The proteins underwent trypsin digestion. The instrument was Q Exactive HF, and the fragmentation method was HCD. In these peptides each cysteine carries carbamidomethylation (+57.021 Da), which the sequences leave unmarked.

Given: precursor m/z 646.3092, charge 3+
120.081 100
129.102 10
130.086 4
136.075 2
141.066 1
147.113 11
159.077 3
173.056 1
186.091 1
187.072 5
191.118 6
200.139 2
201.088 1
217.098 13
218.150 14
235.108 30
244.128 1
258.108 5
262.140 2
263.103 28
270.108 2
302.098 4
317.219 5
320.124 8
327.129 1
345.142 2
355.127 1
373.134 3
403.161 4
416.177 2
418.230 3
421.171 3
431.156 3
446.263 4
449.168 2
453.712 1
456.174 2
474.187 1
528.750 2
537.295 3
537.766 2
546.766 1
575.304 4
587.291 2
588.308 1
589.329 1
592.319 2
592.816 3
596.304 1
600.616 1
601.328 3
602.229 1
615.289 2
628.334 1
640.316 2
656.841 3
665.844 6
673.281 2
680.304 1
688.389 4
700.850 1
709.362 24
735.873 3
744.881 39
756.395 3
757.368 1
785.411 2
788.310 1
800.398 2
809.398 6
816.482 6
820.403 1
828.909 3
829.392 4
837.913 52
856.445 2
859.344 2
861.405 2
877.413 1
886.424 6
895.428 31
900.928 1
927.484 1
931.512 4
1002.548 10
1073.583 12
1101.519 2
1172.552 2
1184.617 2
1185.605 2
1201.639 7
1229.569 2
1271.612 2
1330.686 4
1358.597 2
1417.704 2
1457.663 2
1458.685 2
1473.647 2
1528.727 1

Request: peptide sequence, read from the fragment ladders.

Given a precursor m/z of 646.3092 and a charge of 3+, the neutral mass equals 1935.906 Da.

From a start of water plus a proton (19.018), the y ions read from the C-terminal end:
y1 147.113: +128.095 = K
y2 218.150: +71.037 = A
y3 317.219: +99.069 = V
y4 446.263: +129.044 = E
y5 575.304: +129.041 = E
y6 688.389: +113.085 = L/I
y7 816.482: +128.093 = K
y8 931.512: +115.030 = D
y9 1002.548: +71.036 = A
y10 1073.583: +71.035 = A
y11 1201.639: +128.056 = Q
y12 1330.686: +129.047 = E
y13 1417.704: +87.018 = S
Final y -> MH+: 519.21 = residues left unassigned

b ladder as read from the N-terminus, with a proton (1.007) as the base:
b2 263.103: +262.096 = perhaps D + F, or M + M (order unknown)
b3 320.124: +57.021 = G
b4 449.168: +129.044 = E

Joining the ladders at b 449.168 and y 1417.704: 71.05 = A

The steps fix <gap 262.096>GEASEQAADKLEEVAK, where a mass stands for residues that they leave open. L stands for leucine or isoleucine, which have the same mass.

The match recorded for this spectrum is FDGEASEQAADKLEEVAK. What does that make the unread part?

The gap of 262.096 is FD, calculated 262.095.
Its calculated mass is 1935.906 Da, and the precursor gives 1935.906.

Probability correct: 99%
Explained peaks:
120.081  imm. F
129.102  y1-H2O
130.086  y1-NH3
141.066  internal-AS-H2O
147.113  y1
159.077  internal-AS
173.056  internal-DG
187.072  internal-GE
200.139  y2-H2O
201.088  internal-EA
218.150  y2
235.108  a2
244.128  internal-DK
258.108  internal-EQ
263.103  b2
302.098  internal-DGE
317.219  y3
320.124  b3
327.129  internal-SEQ-H2O
345.142  internal-SEQ
373.134  internal-DGEA
416.177  internal-ASEQ
421.171  a4
431.156  b4-H2O
446.263  y4
449.168  b4
537.295  y10++
575.304  y5
592.319  y11-H2O++
592.816  y11-NH3++
601.328  y11++
656.841  y12-H2O++
665.844  y12++
688.389  y6
700.850  y13-NH3++
709.362  y13++
735.873  y14-H2O++
744.881  y14++
800.398  y15-H2O++
809.398  y15++
816.482  y7
828.909  y16-H2O++
829.392  y16-NH3++
837.913  y16++
886.424  y17-H2O++
895.428  y17++
931.512  y8
1002.548  y9
1073.583  y10
1184.617  y11-NH3
1201.639  y11
1330.686  y12
1417.704  y13
1473.647  b14-H2O